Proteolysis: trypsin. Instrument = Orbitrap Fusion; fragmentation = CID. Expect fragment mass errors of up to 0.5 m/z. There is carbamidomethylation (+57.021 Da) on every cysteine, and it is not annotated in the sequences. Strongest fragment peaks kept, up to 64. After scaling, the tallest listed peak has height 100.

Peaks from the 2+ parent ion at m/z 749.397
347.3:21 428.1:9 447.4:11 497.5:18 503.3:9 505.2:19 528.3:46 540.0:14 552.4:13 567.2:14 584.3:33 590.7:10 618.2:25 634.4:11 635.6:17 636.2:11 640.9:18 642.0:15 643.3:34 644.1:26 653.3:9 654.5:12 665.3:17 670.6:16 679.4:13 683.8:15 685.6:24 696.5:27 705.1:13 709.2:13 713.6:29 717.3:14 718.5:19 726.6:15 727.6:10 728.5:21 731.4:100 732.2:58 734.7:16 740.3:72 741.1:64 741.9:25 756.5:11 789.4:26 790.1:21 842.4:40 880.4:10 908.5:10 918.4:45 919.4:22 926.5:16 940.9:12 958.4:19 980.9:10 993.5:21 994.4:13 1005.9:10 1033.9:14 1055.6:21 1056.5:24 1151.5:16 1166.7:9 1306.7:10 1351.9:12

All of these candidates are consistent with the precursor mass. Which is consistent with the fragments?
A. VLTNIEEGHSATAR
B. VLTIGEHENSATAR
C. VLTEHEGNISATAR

Best fit: C
The matched b and y ions number 9 for A, 6 for B and 14 for C.

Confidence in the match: 0.99
Identified fragments: y3 (347.3), y5 (505.2), y6 (618.2), y8 (789.4), y9 (918.4), y10 (1055.6), y10(2+) (528.3), y12(2+) (643.3), b6 (709.2), b8 (880.4), b9 (993.5), b11 (1151.5), b13-NH3 (1306.7), a5 (552.4), parent-H2O(2+) (740.3), y9 isotope (919.4), b9 isotope (994.4)